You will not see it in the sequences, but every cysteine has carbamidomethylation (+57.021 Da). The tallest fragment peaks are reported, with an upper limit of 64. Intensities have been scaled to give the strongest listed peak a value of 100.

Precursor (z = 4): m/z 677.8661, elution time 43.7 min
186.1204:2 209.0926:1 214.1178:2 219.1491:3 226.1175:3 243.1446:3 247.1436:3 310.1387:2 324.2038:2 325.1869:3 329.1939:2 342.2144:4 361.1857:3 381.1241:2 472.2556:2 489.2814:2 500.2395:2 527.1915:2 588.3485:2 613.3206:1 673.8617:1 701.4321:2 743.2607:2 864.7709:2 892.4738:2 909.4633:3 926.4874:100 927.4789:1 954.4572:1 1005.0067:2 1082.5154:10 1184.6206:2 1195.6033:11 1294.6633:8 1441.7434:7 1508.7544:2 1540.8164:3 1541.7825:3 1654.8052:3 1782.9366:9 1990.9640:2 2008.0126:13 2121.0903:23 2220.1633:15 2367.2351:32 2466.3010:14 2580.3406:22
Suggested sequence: KNVFVIGATNRPEQLDPALCRPGR (90%)
Mods: only the fixed ones
Molecular formula: C117H194N38O34S
Calculated mass: 2707.4340 Da
Precursor error: +0.5 ppm
Matched intensity: 79%
Bond coverage: 9 of 23
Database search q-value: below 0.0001
Source protein: CDC48 protein (SMACR_00109, A0A8S8ZNS3)
Species: Sordaria macrospora
Neutral mass: 2707.435 Da
Residues the ladder does not order: G7-R11, P12-D16, P17-R21, P22-R24
Peak assignments:
926.4874,y8
2367.2351,y21
2121.0903,y19
2580.3406,y23
2220.1633,y20
2466.3010,y22
2008.0126,y18
1782.9366,b16
342.2144,b3
226.1175,b2-NH3
361.1857,int(NVF)
325.1869,b3-NH3
909.4633,y8-NH3
243.1446,b2
219.1491,int(VF-CO)
247.1436,int(VF)
588.3485,b5
489.2814,b4
329.1939,y3
324.2038,b3-H2O
701.4321,b6
472.2556,b4-NH3
214.1178,int(NV)
1508.7544,y13

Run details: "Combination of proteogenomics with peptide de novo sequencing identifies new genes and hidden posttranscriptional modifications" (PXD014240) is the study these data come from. Sample organism: Sordaria macrospora. Conditions of this sample: strain: R19027 (wild type); genotype: wild type; genome: PRJNA391581; material: mycelium; time: 7 days; medium: BMM liquid medium; method: trypsin digestion, pH 8. The digest was prepared with trypsin.